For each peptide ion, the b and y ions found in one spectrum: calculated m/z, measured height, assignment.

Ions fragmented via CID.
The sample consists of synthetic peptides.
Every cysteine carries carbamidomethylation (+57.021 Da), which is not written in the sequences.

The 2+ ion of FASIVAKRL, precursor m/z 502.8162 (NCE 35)
219.113	19	b2
244.171	2	y4^2+
288.203	34	y2
293.705	8	y5^2+
306.145	17	b3
350.247	10	y6^2+
393.763	100	y7^2+
416.298	20	y3
419.229	7	b4
429.282	37	y8^2+
437.269	29	b8^2+
487.335	62	y4
518.297	3	b5
586.404	92	y5
589.334	2	b6
699.488	18	y6
717.429	1	b7
786.520	42	y7
857.557	3	y8
873.531	5	b8

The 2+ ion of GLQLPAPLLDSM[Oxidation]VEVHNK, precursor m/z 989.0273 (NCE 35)
299.171	6	b3
398.215	6	y3
412.255	8	b4
497.283	8	y4
509.308	2	b5
580.345	10	b6
626.326	6	y5
699.358	14	y12^2+
725.394	4	y6
734.877	2	y13^2+
783.403	75	y14^2+
790.482	6	b8
839.945	42	y15^2+
872.429	2	y7
903.566	13	b9
915.975	7	b17^2+
959.461	21	y8
960.517	11	y17^2+
1018.593	8	b10
1074.488	13	y9
1105.625	1	b11
1187.573	12	y10
1252.661	3	b12
1300.657	3	y11
1351.729	4	b13
1397.709	53	y12
1468.746	8	y13
1480.772	7	b14
1565.799	100	y14
1579.840	7	b15
1678.883	5	y15
1716.899	5	b16

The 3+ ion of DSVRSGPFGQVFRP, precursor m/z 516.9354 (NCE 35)
203.066	3	b2
259.658	4	y4^2+
272.172	11	y2
273.138	1	b5^2+
301.648	2	b6^2+
302.135	2	b3
323.687	6	y5^2+
350.175	4	b7^2+
352.198	8	y6^2+
419.240	100	y3
423.709	18	b8^2+
452.220	22	b9^2+
458.236	11	b4
474.259	12	y8^2+
502.769	9	y9^2+
545.268	3	b5
546.285	4	y10^2+
565.783	78	b11^2+
602.289	9	b6
624.336	20	y11^2+
639.317	15	b12^2+
646.367	10	y5
673.870	19	y12^2+
703.389	11	y6
717.368	88	b13^2+
846.410	15	b8
850.457	2	y7
903.432	6	b9
1031.490	7	b10

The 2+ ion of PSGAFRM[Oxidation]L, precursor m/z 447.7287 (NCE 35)
132.102	1	y1
185.092	33	b2
242.114	10	b3
279.137	4	y2
308.664	1	b6^2+
313.151	18	b4
355.686	1	y6^2+
382.181	28	b7^2+
399.202	5	y7^2+
435.238	17	y3
460.219	3	b5
582.307	43	y4
616.320	5	b6
653.344	10	y5
710.365	100	y6
763.356	1	b7
797.397	62	y7

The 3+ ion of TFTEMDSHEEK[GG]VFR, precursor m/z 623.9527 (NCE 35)
249.123	10	b2
322.187	2	y2
332.200	2	y4^2+
350.171	1	b3
421.256	2	y3
461.243	2	y6^2+
529.773	4	y7^2+
573.289	16	y8^2+
604.232	3	b10^2+
630.802	2	y9^2+
663.394	2	y4
696.322	18	y10^2+
725.281	3	b6
760.844	14	y11^2+
774.835	2	b12^2+
792.436	2	y5
811.367	100	y12^2+
812.313	80	b7
884.902	2	y13^2+
921.479	1	y6

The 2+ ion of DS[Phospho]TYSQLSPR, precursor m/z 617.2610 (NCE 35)
175.119	3	y1
272.172	52	y2
283.033	4	b2
300.677	1	y5^2+
359.204	100	y3
384.080	3	b3
472.288	32	y4
476.248	6	y8^2+
547.144	10	b4
559.748	86	y9^2+
600.346	23	y5
634.176	1	b5
687.378	39	y6
762.234	6	b6
850.442	10	y7
875.318	21	b7
951.489	6	y8
962.350	7	b8
1059.403	2	b9

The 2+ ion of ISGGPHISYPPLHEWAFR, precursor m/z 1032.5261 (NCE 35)
393.224	1	y3
549.278	12	b6
579.304	7	y4
662.362	21	b7
708.346	5	y5
749.394	9	b8
845.405	8	y6
871.936	2	b16^2+
875.447	8	y14^2+
903.957	6	y15^2+
912.457	39	b9
932.468	15	y16^2+
945.470	1	b17^2+
958.489	2	y7
975.984	8	y17^2+
1009.510	4	b10
1055.542	6	y8
1152.595	100	y9
1219.647	4	b12
1315.658	20	y10
1356.706	4	b13
1402.690	66	y11
1485.749	6	b14
1515.774	14	y12
1652.833	1	y13
1671.828	2	b15
1889.933	3	b17

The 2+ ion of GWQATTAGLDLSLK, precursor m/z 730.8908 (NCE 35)
244.108	6	b2
260.197	4	y2
347.229	15	y3
372.167	9	b3
373.226	3	y7^2+
443.204	13	b4
460.313	12	y4
509.793	1	y10^2+
544.251	15	b5
545.311	1	y11^2+
575.340	32	y5
609.340	29	y12^2+
645.299	16	b6
688.424	17	y6
702.380	7	y13^2+
716.336	38	b7
745.445	100	y7
773.358	7	b8
816.483	54	y8
886.442	20	b9
917.530	45	y9
1001.469	10	b10
1018.578	39	y10
1089.615	36	y11
1114.553	19	b11
1201.585	14	b12
1217.674	6	y12
1314.669	33	b13

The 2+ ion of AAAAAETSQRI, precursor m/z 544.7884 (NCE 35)
214.119	6	b3
285.156	12	b4
288.203	11	y2
356.193	14	b5
416.262	11	y3
438.233	6	y8^2+
473.751	19	y9^2+
479.241	100	b10^2+
485.235	17	b6
503.294	20	y4
509.270	7	y10^2+
586.283	15	b7
604.341	23	y5
673.315	9	b8
733.384	33	y6
801.374	8	b9
804.421	24	y7
875.458	7	y8
946.495	4	y9
957.475	3	b10

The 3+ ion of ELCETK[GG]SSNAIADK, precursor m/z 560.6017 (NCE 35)
223.634	1	y4^2+
243.134	23	b2
259.153	7	y5^2+
262.140	21	y2
316.174	10	y6^2+
333.177	64	y3
359.690	20	y7^2+
403.165	44	b3
438.200	8	b6^2+
446.261	89	y4
481.716	38	b7^2+
517.298	97	y5
524.275	76	y9^2+
525.232	78	b8^2+
532.207	40	b4
574.799	78	y10^2+
582.253	8	b9^2+
617.772	7	b10^2+
631.341	100	y6
633.255	26	b5
639.320	73	y11^2+
674.314	15	b11^2+
709.833	24	b12^2+
718.373	78	y7
719.336	93	y12^2+
767.346	11	b13^2+
775.878	9	y13^2+
805.405	100	y8
875.393	3	b6
962.425	3	b7

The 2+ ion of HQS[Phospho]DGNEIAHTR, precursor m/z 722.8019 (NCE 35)
266.125	50	b2
276.167	21	y2
363.698	1	y6^2+
413.226	47	y3
420.720	1	y7^2+
433.123	14	b3
449.230	4	y8^2+
481.174	1	b8^2+
484.263	67	y4
506.744	5	y9^2+
516.693	3	b9^2+
548.150	65	b4
585.222	5	b10^2+
590.243	6	y10^2+
597.347	88	y5
605.172	47	b5
635.746	5	b11^2+
654.272	5	y11^2+
840.432	4	y7
848.257	21	b7
897.454	100	y8
961.341	29	b8
1012.481	58	y9
1032.378	21	b9
1169.437	11	b10
1179.479	45	y10
1270.485	5	b11

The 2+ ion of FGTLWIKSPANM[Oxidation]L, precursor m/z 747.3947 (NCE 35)
279.137	6	y2
306.145	8	b3
393.180	7	y3
419.229	10	b4
464.217	1	y4
515.790	3	b9^2+
538.284	5	y9^2+
561.270	54	y5
594.826	3	y10^2+
605.308	34	b5
608.330	6	b11^2+
645.350	12	y11^2+
648.302	47	y6
673.860	33	y12^2+
681.847	43	b12^2+
718.392	50	b6
776.397	92	y7
846.487	22	b7
889.481	100	y8
933.519	41	b8
1030.572	2	b9
1075.560	82	y9
1101.609	14	b10
1188.645	6	y10
1215.652	18	b11

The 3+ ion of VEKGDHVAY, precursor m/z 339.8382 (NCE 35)
182.081	44	y1
229.118	16	b2
253.118	7	y2
265.134	2	b5^2+
331.151	3	y6^2+
333.664	15	b6^2+
383.198	19	b7^2+
395.198	8	y7^2+
418.717	100	b8^2+
459.719	32	y8^2+
666.321	3	b6